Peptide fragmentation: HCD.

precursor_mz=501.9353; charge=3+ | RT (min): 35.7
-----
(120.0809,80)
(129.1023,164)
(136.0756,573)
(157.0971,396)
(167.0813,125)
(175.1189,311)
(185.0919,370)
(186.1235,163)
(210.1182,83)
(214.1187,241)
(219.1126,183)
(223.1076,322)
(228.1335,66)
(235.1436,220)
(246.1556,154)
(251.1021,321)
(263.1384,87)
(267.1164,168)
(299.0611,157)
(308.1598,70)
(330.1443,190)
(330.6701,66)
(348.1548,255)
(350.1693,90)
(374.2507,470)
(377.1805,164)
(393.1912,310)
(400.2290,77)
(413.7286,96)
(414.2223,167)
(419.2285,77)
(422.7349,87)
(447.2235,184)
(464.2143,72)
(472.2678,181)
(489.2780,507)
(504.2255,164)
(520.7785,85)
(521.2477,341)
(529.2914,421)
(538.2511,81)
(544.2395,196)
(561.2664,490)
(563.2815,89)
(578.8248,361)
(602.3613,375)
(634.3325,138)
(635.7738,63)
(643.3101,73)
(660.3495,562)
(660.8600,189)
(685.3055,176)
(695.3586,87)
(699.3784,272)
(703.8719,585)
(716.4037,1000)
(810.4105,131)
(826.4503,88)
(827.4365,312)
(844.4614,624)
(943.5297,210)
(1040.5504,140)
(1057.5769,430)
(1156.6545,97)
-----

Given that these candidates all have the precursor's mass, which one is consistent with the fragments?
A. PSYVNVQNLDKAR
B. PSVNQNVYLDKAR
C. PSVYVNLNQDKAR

Pick A, PSYVNVQNLDKAR. Looking at matched b and y ions, we get 19 for A, 8 for B and 12 for C.

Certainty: high, 99%
Identified fragments: 136.0756 -> imm. Y | 157.0971 -> a2+ | 167.0813 -> b2-H2O+ | 175.1189 -> y1+ | 185.0919 -> b2+ | 186.1235 -> int. VN-CO | 214.1187 -> int. VN | 223.1076 -> int. SY-CO | 228.1335 -> int. VQ | 235.1436 -> int. YV-CO | 246.1556 -> y2+ | 251.1021 -> int. SY | 263.1384 -> int. YV | 330.1443 -> b3-H2O+ | 348.1548 -> b3+ | 350.1693 -> int. SYV | 374.2507 -> y3+ | 377.1805 -> int. YVN | 413.7286 -> y7-H2O++ | 414.2223 -> y7-NH3++ | 419.2285 -> a4+ | 422.7349 -> y7++ | 447.2235 -> b4+ | 464.2143 -> int. SYVN | 472.2678 -> y8++ | 489.2780 -> y4+ | 520.7785 -> y9-NH3++ | 529.2914 -> y9++ | 544.2395 -> b5-NH3+ | 561.2664 -> b5+ | 578.8248 -> y10++ | 602.3613 -> y5+ | 643.3101 -> b6-NH3+ | 660.3495 -> y11++ | 695.3586 -> y12-NH3++ | 699.3784 -> y6-NH3+ | 703.8719 -> y12++ | 716.4037 -> y6+ | 826.4503 -> y7-H2O+ | 827.4365 -> y7-NH3+ | 844.4614 -> y7+ | 943.5297 -> y8+ | 1040.5504 -> y9-NH3+ | 1057.5769 -> y9+